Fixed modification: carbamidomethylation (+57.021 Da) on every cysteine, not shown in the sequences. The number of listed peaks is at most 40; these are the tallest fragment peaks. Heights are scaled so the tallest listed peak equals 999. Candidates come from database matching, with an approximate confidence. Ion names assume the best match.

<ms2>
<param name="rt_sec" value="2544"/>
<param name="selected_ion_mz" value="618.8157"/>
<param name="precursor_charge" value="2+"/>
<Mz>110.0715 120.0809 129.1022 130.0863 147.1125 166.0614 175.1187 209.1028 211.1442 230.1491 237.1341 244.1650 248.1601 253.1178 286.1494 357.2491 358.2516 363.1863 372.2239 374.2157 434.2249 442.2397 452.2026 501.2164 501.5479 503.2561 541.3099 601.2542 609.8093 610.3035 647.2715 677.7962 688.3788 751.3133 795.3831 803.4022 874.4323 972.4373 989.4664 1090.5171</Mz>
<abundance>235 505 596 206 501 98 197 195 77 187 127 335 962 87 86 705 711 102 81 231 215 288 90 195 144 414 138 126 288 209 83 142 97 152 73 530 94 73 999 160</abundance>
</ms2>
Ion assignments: y1 +K at 147.1125, y2 +T at 248.1601, y3 +D at 363.1863, y4 +A at 434.2249, y7 +VFD at 795.3831, b4 at 442.2397, b5 +V at 541.3099, b6 +F at 688.3788, b7 +D at 803.4022, b8 +A at 874.4323, b9 +D at 989.4664, b10 +T at 1090.5171, y1-H2O at 129.1022, y1-NH3 at 130.0863, y2-H2O at 230.1491, b9-NH3 at 972.4373, parent-H2O 2+ at 609.8093, parent-NH3 2+ at 610.3035, imm F at 120.0809
Matches:
#1 RVADVFDADTK | 0.99
Mods: none; Chemical formula: C53H85N15O19; Monoisotopic mass: 1235.6146 Da; Error: +1.8 ppm; Share of listed intensity explained: 58%; Bond coverage: 7 of 10; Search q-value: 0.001; Source protein: Uncharacterized protein (AXG93_4875s1380, A0A176WMN7); Position in protein: 88-98; Species: Marchantia polymorpha; Peptide ends: one end was not made by the enzyme; Order taken from the database: R1-D4

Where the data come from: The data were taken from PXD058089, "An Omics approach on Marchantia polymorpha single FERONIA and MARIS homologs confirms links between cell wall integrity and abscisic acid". In terms of species, the sample is from Marchantia polymorpha. Experimental condition: run type: fraction series; material: thallus with rhizoids; pooled conditions: Tak-1, Tak-2, Mpfer-1, Mpmri-1; extract: strong cation exchange fractionation; fraction: SCX fraction 8. Proteolysis: trypsin. The instrument was Q Exactive Plus, and the fragmentation method was HCD.